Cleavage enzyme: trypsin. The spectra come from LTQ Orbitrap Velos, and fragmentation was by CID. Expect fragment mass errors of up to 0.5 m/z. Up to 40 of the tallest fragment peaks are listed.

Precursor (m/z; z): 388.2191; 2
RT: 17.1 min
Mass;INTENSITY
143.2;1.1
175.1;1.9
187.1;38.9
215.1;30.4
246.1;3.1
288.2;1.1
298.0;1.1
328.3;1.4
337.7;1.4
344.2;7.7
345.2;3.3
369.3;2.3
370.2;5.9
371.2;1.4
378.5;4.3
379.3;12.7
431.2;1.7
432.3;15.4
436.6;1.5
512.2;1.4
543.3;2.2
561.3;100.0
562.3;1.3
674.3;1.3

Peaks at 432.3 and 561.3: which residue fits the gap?
A residue mass of 129.0, that of glutamate (E), matches the observed gap of 129.0.

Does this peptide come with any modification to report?
No modification to report.

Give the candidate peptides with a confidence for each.
TLESVAR, probability 0.99

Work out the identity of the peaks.
  175.1 y(1)
  246.1 y(2)
  345.2 y(3)
  432.3 y(4)
  561.3 y(5)
  215.1 b(2)
  344.2 b(3)
  431.2 b(4)
  543.3 y(5)-H2O
  187.1 a(2)
  379.3 parent-H2O²⁺
  562.3 y(5) 13C

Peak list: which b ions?
b2, b3 and b4.

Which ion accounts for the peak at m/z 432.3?
The annotation at m/z 432.3 is y(4), which stands for the last 4 residues (SVAR), charge 1+.